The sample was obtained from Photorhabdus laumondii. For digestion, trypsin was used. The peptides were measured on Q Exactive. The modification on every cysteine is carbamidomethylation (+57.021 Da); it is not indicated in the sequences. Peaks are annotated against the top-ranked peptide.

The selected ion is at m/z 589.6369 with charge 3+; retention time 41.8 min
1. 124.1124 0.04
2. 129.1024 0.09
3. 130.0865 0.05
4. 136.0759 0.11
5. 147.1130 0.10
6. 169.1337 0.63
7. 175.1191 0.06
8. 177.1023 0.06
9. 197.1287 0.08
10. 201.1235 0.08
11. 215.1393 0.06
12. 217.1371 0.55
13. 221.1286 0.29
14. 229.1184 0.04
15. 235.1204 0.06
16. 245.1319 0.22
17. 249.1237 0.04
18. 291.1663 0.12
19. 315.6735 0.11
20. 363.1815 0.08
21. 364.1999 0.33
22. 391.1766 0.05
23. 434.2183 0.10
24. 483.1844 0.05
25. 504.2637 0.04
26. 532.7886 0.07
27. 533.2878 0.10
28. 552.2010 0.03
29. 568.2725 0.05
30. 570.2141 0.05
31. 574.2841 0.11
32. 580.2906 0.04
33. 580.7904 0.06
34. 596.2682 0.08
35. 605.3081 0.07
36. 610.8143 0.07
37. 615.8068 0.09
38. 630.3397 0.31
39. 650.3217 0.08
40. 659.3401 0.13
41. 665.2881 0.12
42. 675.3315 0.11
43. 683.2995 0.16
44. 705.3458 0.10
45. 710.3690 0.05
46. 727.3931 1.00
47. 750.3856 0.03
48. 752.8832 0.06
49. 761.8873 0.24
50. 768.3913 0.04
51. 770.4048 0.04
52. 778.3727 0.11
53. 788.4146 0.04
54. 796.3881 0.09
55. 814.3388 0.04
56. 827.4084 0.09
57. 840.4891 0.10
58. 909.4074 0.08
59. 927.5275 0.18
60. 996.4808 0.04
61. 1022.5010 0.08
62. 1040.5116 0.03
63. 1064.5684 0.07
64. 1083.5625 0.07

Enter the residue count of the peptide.
Peptide length = 16 residues.

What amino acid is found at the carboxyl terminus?
Arginine [R].

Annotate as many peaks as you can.
175.1191 (y1 +R); 363.1815 (y3 +GM); 434.2183 (y4 +A); 533.2878 (y5 +V); 630.3397 (y6 +P); 315.6735 (y6++); 727.3931 (y7 +P); 364.1999 (y7++); 1064.5684 (y10 +HSI); 532.7886 (y10++); 705.3458 (y13++ +SEE); 761.8873 (y14++ +L); 827.4084 (y15++ +M); 245.1319 (b2 +LM); 1040.5116 (b9); 710.3690 (y7-NH3); 752.8832 (y14-H2O++); 909.4074 (b8-H2O); 1022.5010 (b9-H2O); 217.1371 (a2); 169.1337 (int(PV-CO)); 197.1287 (int(PV)); 201.1235 (int(LS)); 483.1844 (int(SEEH))

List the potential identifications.
LMLSEEHSIPPVAGMR (confidence 99%)

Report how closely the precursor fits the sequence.
theoretical_mz=589.6358; error=+1.9 ppm.

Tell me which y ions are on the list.
y1, y3, y4, y5, y6, y7, y10, y13, y14 and y15.

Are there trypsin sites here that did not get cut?
No.